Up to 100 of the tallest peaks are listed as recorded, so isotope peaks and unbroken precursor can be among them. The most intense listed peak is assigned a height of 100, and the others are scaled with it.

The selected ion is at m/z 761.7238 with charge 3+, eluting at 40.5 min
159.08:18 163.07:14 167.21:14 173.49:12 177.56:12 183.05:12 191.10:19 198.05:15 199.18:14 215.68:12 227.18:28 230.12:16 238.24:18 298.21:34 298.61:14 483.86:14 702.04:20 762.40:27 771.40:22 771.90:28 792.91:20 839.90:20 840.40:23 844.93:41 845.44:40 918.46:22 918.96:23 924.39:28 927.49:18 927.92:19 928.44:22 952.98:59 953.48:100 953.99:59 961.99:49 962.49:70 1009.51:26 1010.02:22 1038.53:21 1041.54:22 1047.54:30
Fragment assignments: 191.10 y2 +TA, 227.18 b2 +LL, 298.21 b3 +A, 771.40 b14²⁺, 844.93 b15²⁺ +F, 918.46 b16²⁺ +F, 961.99 b17²⁺ +S, 230.12 y3-H2O, 927.92 y17-H2O²⁺, 928.44 y17-NH3²⁺, 952.98 b17-H2O²⁺, 953.48 b17-NH3²⁺, 1009.51 b18-H2O²⁺, 1038.53 b19-NH3²⁺, 199.18 a2, 159.08 int(GT), 771.90 b14²⁺ iso1, 845.44 b15²⁺ iso1, 918.96 b16²⁺ iso1, 953.99 b17-NH3²⁺ iso1, 962.49 b17²⁺ iso1
Proposed peptide: LLALPHQWGGHTTEFFSIGTA
P(correct): 90%
Also possible: none found
Chemical formula: C107H155N27O29 | Calculated mass: 2282.1484 Da | Backbone bonds with an ion: 7 of 20 | Source protein: Heavy metal-binding domain-containing protein (FEAC_28580, A0A0D8FQK1) | Location: 233-253 | Taxon: Ferrimicrobium acidiphilum | Measured neutral mass: 2282.150 Da | Specificity: one end was not made by the enzyme | Residues the ladder does not order: L4-E14, I18-G19, T20-A21

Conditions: The origin of the sample is Ferrimicrobium acidiphilum DSM 19497. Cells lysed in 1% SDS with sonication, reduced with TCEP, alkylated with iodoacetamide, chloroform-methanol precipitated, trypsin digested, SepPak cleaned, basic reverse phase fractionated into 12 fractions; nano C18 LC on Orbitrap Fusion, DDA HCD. Sample details: strain: DSM 19497; material: cells. Protein digestion was performed with trypsin. Spectra were recorded on Orbitrap Fusion using HCD fragmentation.